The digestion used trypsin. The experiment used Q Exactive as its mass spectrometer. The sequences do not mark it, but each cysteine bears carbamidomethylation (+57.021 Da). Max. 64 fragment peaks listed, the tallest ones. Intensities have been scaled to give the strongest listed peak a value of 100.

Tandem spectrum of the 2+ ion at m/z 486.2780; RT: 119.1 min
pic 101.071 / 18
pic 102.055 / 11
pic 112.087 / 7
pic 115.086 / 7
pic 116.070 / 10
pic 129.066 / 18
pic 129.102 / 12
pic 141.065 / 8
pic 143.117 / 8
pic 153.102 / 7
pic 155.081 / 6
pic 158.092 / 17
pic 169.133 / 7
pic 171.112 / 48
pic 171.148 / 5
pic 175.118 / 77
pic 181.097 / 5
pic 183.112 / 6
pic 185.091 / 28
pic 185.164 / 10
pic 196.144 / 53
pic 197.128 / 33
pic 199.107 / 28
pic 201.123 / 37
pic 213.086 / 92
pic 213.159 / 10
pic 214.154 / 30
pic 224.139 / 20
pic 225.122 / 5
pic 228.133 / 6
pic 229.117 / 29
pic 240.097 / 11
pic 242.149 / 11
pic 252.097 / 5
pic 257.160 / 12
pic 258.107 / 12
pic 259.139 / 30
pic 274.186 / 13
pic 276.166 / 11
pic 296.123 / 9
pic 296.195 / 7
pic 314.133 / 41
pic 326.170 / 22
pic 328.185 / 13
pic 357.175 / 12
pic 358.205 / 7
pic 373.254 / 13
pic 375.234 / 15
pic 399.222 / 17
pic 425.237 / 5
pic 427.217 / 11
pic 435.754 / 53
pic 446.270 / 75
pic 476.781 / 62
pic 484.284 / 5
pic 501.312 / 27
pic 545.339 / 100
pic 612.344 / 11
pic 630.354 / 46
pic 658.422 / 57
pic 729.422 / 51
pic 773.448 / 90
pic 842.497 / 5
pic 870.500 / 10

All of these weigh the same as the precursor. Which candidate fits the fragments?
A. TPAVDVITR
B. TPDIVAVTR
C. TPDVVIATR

Chosen: B (TPDIVAVTR).

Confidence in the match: 99%
Assignments:
m/z 112.087: imm(R-NH3)
m/z 158.092: y1-NH3
m/z 171.112: a2
m/z 175.118: y1
m/z 181.097: b2-H2O
m/z 183.112: int. VT-H2O
m/z 185.091: int. PD-CO
m/z 185.164: int. IV-CO
m/z 199.107: b2
m/z 201.123: int. VT
m/z 213.086: int. PD
m/z 213.159: int. IV
m/z 229.117: int. DI
m/z 259.139: y2-NH3
m/z 276.166: y2
m/z 296.123: b3-H2O
m/z 314.133: b3
m/z 326.170: int. PDI
m/z 328.185: int. DIV
m/z 358.205: y3-NH3
m/z 375.234: y3
m/z 399.222: a4
m/z 425.237: int. PDIV
m/z 427.217: b4
m/z 435.754: y8^2
m/z 446.270: y4
m/z 545.339: y5
m/z 658.422: y6
m/z 773.448: y7
m/z 870.500: y8
Apparently also in the isolation window: QLVEQVVR (2+), giving b2 242.149, y2 274.186, y3 373.254, y4 501.312, y5 630.354, y6 729.422